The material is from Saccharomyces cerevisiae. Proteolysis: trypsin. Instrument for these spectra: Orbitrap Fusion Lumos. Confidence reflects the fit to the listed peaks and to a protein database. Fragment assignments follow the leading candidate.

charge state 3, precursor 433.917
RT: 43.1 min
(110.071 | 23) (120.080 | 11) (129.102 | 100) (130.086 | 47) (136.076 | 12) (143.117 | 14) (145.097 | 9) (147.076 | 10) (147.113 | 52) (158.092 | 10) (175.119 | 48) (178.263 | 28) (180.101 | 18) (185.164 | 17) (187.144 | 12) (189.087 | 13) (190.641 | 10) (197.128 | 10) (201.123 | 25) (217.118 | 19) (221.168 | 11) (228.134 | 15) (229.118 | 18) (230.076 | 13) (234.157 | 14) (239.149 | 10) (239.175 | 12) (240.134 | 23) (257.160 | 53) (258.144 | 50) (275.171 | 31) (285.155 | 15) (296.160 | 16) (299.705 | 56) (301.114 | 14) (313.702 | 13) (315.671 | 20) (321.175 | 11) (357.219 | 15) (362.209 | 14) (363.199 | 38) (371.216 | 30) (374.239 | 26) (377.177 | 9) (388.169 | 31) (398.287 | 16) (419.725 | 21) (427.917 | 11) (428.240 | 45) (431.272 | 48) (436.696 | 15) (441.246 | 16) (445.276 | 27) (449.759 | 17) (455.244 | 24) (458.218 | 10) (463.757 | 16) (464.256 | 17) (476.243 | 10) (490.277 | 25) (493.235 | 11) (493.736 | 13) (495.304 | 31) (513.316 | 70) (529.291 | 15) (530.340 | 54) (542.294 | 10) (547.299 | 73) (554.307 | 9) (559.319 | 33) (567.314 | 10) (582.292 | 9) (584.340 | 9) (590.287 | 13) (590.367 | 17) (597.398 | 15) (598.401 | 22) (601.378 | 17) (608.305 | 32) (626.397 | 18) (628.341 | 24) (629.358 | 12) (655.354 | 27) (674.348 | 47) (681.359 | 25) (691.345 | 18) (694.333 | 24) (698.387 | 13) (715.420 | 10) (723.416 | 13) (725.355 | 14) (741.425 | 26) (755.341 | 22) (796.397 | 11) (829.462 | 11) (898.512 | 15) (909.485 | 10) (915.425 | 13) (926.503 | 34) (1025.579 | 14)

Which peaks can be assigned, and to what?
y1-H2O: 129.10
y1-NH3: 130.09
y1: 147.11
b3-H2O 2+: 190.64
b4 2+: 257.16
y2-NH3: 258.14
y2: 275.17
NAV internal: 285.16
N(+0.98)NA internal: 301.11
b5 2+: 313.70
b6-H2O 2+: 362.21
b6 2+: 371.22
y3: 374.24
b3: 398.29
b7-NH3 2+: 419.73
prec-H2O 3+: 427.92
b7 2+: 428.24
y4: 445.28
b8-NH3 2+: 455.24
b8 2+: 463.76
b8 2+ M+1: 464.26
b4-H2O: 495.30
b4: 513.32
y5-NH3: 542.29
y5: 559.32
a5: 598.40
b5: 626.40
y6: 674.35
b6-H2O: 723.42
b6: 741.43
a8: 898.51
b8-NH3: 909.49
b8: 926.50
b9: 1025.58

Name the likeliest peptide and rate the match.
RKLDLN(+0.98)NAVQK
Assignment confidence: 99%

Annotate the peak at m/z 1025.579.
m/z: 1025.579 | Ion: b9 | Description: the first 9 residues (RKLDLNNAV), charge 1+